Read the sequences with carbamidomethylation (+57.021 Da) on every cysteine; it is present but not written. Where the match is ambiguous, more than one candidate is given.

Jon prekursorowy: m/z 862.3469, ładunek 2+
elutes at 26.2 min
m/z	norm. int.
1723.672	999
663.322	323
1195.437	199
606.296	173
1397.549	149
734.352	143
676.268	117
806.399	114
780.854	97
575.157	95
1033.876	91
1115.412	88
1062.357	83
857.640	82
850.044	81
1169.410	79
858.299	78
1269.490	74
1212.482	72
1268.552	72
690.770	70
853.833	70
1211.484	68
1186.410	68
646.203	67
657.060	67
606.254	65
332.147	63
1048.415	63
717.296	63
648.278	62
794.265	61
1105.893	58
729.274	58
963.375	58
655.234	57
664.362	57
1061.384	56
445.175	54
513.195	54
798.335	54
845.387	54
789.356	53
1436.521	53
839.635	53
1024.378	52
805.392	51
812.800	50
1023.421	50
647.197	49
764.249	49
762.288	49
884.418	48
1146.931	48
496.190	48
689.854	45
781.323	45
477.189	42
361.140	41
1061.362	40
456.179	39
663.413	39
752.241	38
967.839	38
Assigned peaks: {"606.296": "y6+", "663.322": "y7+", "734.352": "y8+", "805.392": "y9+", "1048.415": "y10+", "1211.484": "y11+", "606.254": "y11++", "1397.549": "y13+", "456.179": "b3+", "513.195": "b4+", "676.268": "b5+", "1061.362": "b8+", "690.770": "y13-NH3++", "853.833": "p-NH3++", "1723.672": "p+", "1212.482": "y11+ iso1"}
Candidate peptides:
#1 YYEGYY(+79.97)AAGPGYGGR | 98%
Modifications: phosphorylation on Y6
Molecular formula: C77H99N18O26P
Theoretical neutral mass: 1722.6716 Da
Mass error: +4.5 ppm
Bond coverage: 8 of 14
From protein: Lipoma-preferred partner (LPP, Q93052)
Protein positions: 296-310
Taxon: Homo sapiens
Observed mass: 1722.679 Da
Order not fixed by the main ion series: P10-R15

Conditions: In terms of species, the sample is from Homo sapiens. Sample details: strain: HEK293T; material: cell lysate; extract: TiO2 phosphopeptide enrichment. The protein sample was treated with trypsin for digestion.